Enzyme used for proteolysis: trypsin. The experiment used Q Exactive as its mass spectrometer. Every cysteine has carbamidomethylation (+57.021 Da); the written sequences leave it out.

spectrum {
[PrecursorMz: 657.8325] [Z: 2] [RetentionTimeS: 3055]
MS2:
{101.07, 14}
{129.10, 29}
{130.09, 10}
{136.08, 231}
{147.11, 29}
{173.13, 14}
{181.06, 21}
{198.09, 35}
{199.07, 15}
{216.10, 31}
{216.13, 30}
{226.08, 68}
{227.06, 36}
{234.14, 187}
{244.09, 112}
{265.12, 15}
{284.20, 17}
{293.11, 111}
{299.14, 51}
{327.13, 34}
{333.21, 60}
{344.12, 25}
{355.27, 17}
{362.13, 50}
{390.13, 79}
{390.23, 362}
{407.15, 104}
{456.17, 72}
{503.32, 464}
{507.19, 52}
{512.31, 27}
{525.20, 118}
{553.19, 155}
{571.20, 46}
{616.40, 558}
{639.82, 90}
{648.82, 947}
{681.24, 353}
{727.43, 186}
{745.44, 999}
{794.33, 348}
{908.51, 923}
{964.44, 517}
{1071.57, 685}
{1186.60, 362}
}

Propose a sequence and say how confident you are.
QDYYEILGVSK (0.99)

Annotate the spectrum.
147.11 y(1); 234.14 y(2); 333.21 y(3); 390.23 y(4); 503.32 y(5); 616.40 y(6); 745.44 y(7); 908.51 y(8); 1071.57 y(9); 1186.60 y(10); 244.09 b(2); 407.15 b(3); 129.10 y(1)-H2O; 130.09 y(1)-NH3; 216.13 y(2)-H2O; 727.43 y(7)-H2O; 226.08 b(2)-H2O; 227.06 b(2)-NH3; 390.13 b(3)-NH3; 553.19 b(4)-NH3; 681.24 b(5)-H2O; 794.33 b(6)-H2O; 964.44 b(8)-H2O; 101.07 a(1); 216.10 a(2); 648.82 p-H2O^2+; 265.12 int YE-CO; 284.20 int ILG; 293.11 int YE; 299.14 int YY-CO; 327.13 int YY; 456.17 int YYE; 571.20 int DYYE; 136.08 imm. Y

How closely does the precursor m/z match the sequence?
The m/z calculates to 657.8324, so the error is +0.1 ppm.

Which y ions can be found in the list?
y1, y2, y3, y4, y5, y6, y7, y8, y9 and y10.

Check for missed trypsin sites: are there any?
Zero.

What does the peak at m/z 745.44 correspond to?
For m/z 745.44, the assignment is y(7): the last 7 residues (EILGVSK), charge 1+.